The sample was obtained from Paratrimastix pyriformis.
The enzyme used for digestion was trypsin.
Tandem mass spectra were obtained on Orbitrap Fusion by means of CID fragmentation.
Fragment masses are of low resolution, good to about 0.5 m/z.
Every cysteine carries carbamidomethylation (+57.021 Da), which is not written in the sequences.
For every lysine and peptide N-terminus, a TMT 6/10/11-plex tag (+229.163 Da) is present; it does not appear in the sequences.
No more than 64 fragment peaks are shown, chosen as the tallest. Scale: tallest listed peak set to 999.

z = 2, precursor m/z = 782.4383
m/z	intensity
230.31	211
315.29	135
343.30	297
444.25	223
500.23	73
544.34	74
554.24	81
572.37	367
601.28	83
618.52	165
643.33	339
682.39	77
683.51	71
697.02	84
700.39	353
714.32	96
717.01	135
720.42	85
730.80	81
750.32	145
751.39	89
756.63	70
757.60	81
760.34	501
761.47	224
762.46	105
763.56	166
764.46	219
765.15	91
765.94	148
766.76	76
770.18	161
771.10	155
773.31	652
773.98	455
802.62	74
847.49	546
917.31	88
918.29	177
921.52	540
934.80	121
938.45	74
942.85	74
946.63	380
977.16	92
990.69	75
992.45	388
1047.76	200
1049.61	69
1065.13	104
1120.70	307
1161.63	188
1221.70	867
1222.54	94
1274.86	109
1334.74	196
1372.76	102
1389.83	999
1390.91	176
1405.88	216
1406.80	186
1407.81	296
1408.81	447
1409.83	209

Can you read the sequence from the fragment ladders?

The precursor sits at m/z 782.4383 with charge 2+, so the neutral mass is 1562.862 Da.

y series, C-terminal residue first, counted from water plus a proton (19.018):
y 921.52: +902.50 = a stretch of undetermined residues
y 992.45: +70.93 = A
y 1120.70: +128.25 = Q
y 1221.70: +101.00 = T
The whole peptide (MH+) lies 342.17 above the last y ion, matching L/I with the terminal +229.16

b ions, from the N-terminus, starting at a proton (1.007):
b1 343.30: +342.29 = L/I with the terminal +229.16
b2 444.25: +100.95 = T
b3 572.37: +128.12 = Q
b4 643.33: +70.96 = A
b5 700.39: +57.06 = G
b6 847.49: +147.10 = F
b7 946.63: +99.14 = V
b8 1047.76: +101.13 = T
b9 1161.63: +113.87 = N
b10 1274.86: +113.23 = L/I
b11 1389.83: +114.97 = D
(MH+ - H2O) less the final b ion: 156.03 = R

The peptide assignment is LTQAGFVTNIDR, for which the calculated mass is 1562.862 Da. The ladders do not distinguish L from I.

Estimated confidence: 99%
Peak annotations: y8 at 921.52, y9 at 992.45, y10 at 1120.70, y11 at 1221.70, b1 at 343.30, b2 at 444.25, b3 at 572.37, b4 at 643.33, b5 at 700.39, b6 at 847.49, b7 at 946.63, b8 at 1047.76, b9 at 1161.63, b10 at 1274.86, b11 at 1389.83, y4-NH3 at 500.23, y5-NH3 at 601.28, b5-H2O at 682.39, b11-NH3 at 1372.76, a1 at 315.29, a3 at 544.34, parent-H2O++ at 773.31, y11 M+1 at 1222.54, b11 M+1 at 1390.91